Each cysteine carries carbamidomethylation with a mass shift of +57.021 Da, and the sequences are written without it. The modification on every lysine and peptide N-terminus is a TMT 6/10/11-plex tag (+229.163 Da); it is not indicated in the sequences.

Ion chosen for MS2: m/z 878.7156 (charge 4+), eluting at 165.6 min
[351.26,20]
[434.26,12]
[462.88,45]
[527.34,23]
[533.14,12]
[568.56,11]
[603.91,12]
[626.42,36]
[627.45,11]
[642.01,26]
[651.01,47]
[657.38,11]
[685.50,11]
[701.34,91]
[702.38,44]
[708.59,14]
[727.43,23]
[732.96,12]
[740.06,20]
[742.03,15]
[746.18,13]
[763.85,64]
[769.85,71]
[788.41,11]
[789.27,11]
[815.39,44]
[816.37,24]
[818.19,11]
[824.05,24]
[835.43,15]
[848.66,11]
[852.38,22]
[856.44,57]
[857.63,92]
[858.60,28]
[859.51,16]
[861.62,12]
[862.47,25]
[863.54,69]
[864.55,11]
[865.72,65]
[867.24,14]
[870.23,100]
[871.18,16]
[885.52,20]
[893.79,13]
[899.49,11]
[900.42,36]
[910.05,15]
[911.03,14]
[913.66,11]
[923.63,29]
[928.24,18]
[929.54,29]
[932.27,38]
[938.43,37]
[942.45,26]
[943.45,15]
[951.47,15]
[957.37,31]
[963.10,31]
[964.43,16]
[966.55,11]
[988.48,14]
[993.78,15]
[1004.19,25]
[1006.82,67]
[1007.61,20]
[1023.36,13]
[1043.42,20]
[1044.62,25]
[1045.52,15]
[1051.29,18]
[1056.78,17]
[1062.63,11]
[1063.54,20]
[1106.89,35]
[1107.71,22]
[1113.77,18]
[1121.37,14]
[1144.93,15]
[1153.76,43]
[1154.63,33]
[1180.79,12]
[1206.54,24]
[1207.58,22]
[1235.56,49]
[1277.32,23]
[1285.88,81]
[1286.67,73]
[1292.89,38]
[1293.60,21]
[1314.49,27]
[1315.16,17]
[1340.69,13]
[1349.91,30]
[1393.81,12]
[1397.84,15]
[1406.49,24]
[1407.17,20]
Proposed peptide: TPVVTGTGPNFSLGELQGHLAYDLNPASTGLR [99%]
Modified residues: only the fixed ones
Chemical formula: C153[13C]4H248N41[15N]O49
Precursor error: +0.7 ppm
Matched intensity: 33%
Bond coverage: 16 of 31
Protein match: Nuclear factor 1 C-type (NFIC, P08651)
Location: 237-268
Organism: Homo sapiens
Order taken from the database: T1-V3, G6-T7, P9-F11, S12-L13, G14-E15, G18-A21, P26-A27, S28-R32
Annotation:
533.14 → y(5)
701.34 → y(7)
815.39 → y(8)
1043.42 → y(10)
1206.54 → y(11)
913.66 → y(17)++
1006.82 → y(19)++
1106.89 → y(21)++
1285.88 → y(24)++
1314.49 → y(25)++
963.10 → y(28)+++
527.34 → b(3)
626.42 → b(4)
727.43 → b(5)
885.52 → b(7)
942.45 → b(8)
900.42 → b(16)++
964.43 → b(17)++
1235.56 → b(22)++
1292.89 → b(23)++
1406.49 → b(25)++
1153.76 → b(21)++ or b(10)
627.45 → b(4) isotope
702.38 → y(7) isotope
816.37 → y(8) isotope
943.45 → b(8) isotope
1207.58 → y(11) isotope

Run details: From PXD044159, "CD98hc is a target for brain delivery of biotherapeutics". Species: Homo sapiens. The study engineers an Fc-based transport vehicle binding CD98hc (SLC3A2) to carry antibodies across the blood-brain barrier, and characterises its kinetics and biodistribution in knock-in mice and cynomolgus monkeys. These runs are TMT-multiplexed proteomics of isolated brain vessels (capillaries), likely used to profile membrane transporter targets such as CD98hc at the blood-brain barrier. The runs are two TMT sets, each split into 8 high-pH fractions. Digestion protease: trypsin. Instrument = Orbitrap Fusion; fragmentation = CID. MS2 resolution: low (0.5 m/z tolerance).